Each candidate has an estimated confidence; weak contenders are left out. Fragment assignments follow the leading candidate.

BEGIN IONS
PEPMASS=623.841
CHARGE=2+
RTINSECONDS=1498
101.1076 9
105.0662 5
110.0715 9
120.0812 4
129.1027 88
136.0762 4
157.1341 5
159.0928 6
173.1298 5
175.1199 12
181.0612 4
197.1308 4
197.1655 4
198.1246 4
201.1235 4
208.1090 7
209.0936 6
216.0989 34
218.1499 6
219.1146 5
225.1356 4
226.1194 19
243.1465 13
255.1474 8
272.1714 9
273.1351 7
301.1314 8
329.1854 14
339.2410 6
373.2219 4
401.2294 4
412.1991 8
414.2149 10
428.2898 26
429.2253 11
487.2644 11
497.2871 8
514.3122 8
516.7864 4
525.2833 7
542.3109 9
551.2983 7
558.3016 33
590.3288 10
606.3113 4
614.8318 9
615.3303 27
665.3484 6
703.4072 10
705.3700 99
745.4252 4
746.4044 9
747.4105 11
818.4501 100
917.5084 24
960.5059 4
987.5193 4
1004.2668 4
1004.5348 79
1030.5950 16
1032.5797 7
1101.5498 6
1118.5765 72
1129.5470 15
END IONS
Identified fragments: y7 818.45 | y6 705.37 | y8 1004.53 | y9 1118.58 | y5 558.30 | p-NH3++ 615.33 | b2-NH3 226.12 | b2 243.15 | y1 175.12 | b3 429.23 | y4 487.26 | internal NWL 414.21 | a1 101.11 | p-H2O++ 614.83 | y2 272.17 | b4 542.31 | y2-NH3 255.15 | a4 514.31 | b3-NH3 412.20 | internal NW 301.13 | internal NW-CO 273.14 | b4-NH3 525.28 | immonium W 159.09 | y9-NH3 1101.55 | internal FA 219.11 | y3 373.22 | immonium F 120.08 | b2-H2O 225.14 | y8-NH3 987.52 | a3 401.23
Proposed sequence: KNWLFANTPR
Assignment confidence: 99%
Mods: none
Chemical formula: C58H87N17O14
Calculated monoisotopic mass: 1245.6618 Da
Intensity explained: 61%
Neutral mass: 1245.667 Da
Order taken from the database: none
Probable second peptide in the scan: SQLVDITSQVR, 2+, precursor 623.35. Ions: b2 216.10 | b3 329.19 | y5 590.33 | y6 703.41 | y8 917.51 | y9 1030.60

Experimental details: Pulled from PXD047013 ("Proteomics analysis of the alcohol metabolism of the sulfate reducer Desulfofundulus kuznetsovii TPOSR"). The biological material was derived from Desulfofundulus sp. TPOSR. Sample conditions: strain: TPOSR (DSM 110707); genome: GCF_011393055.1; material: cells; treatment: lactate (20 mM) as electron donor; time: mid-exponential phase. The digestion used trypsin. Spectra were acquired by HCD fragmentation; the instrument was Orbitrap Exploris 480.